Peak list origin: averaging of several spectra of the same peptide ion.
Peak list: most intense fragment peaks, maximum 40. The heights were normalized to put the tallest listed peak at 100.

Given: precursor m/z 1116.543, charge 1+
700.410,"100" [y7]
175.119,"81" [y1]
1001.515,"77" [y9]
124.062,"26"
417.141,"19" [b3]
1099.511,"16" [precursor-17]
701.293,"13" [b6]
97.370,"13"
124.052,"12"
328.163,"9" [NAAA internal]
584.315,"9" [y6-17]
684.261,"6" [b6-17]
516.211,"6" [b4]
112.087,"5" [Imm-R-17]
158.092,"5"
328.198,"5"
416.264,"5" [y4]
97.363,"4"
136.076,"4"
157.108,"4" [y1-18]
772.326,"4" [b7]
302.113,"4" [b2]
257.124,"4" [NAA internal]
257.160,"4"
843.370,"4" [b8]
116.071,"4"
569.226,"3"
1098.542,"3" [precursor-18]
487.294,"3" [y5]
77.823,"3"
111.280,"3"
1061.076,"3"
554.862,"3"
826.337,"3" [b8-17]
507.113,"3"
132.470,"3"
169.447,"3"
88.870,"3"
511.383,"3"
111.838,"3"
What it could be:
* DWDVNAAAVR	99%
Modifications: none | Explained intensity: 77% | Protein: Catalase-peroxidase (katG, P13029) | Protein positions: 499-508 | Protein's organism: Escherichia coli | Order taken from the database: none

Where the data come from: The sample comes from Escherichia coli. Frag. method: HCD.